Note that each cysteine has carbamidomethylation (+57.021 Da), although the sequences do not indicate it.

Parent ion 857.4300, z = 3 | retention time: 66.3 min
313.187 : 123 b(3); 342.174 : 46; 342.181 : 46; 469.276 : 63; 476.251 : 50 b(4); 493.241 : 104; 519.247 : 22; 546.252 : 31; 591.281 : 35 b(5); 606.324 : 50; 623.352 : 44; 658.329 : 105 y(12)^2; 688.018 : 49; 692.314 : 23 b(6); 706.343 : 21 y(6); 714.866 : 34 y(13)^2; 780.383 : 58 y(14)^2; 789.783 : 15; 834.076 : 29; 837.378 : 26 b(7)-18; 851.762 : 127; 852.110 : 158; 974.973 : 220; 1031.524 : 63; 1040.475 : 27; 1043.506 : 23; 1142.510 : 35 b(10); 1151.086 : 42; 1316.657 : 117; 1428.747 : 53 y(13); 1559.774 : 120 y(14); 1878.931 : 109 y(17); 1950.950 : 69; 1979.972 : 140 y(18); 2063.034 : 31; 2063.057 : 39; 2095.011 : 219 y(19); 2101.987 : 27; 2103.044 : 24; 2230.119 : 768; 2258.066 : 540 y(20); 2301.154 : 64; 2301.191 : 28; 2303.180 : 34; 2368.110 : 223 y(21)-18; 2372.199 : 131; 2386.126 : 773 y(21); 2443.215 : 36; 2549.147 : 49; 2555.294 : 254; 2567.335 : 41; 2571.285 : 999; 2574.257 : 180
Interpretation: AIQYDTYGVMLPKPEASSEVSER (90%)
Elemental formula: C112H176N28O39S; Calculated monoisotopic mass: 2569.2370 Da; Mass error: +12.1 ppm; Share of listed intensity explained: 40%; Backbone bonds with an ion: 9 of 22; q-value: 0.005; Order not fixed by the main ion series: A1-I2, Y7-V9, P12-S17, S18-R23

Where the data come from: Proteins were proteolysed with trypsin. Note that the instrument was timsTOF HT.